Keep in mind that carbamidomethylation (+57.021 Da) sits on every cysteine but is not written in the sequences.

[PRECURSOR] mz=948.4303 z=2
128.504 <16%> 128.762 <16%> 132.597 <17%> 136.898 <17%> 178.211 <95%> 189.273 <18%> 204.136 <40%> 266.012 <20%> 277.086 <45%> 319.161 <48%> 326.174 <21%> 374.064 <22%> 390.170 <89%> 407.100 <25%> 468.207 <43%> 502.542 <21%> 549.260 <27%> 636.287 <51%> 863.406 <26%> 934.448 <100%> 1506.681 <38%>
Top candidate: M[Oxidation]ELDSEQLANLSTEN[Deamidated]GK, high
PTMs: oxidation on M1 and deamidation on N15 | Chemical formula: C76H126N20O34S | Precursor error: -0.3 ppm | Cleavages seen: 8 of 16 | Protein: Elongation factor Ts, mitochondrial (LOC113493195, A0A7E5VEY4) | Location: 165-181
Labelled peaks:
934.448  y9
390.170  b3
636.287  y6
319.161  y3
277.086  b2
204.136  y2
1506.681  y14
549.260  y5
863.406  y8
326.174  b3-64

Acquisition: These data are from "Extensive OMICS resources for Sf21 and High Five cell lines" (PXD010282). Species listed for the study: Spodoptera frugiperda and Trichoplusia ni. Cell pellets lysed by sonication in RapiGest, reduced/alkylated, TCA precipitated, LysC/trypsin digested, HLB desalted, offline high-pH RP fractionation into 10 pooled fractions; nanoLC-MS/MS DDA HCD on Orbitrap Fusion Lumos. Sample conditions: strain: High Five; material: cells; extract: tryptic peptides, high pH reversed-phase prefractionated; method: MaxQuant Andromeda peak list, HCD FTMS. Digestion was done with trypsin. Where isotope peaks gave a fragment's charge, it was converted to its singly charged m/z.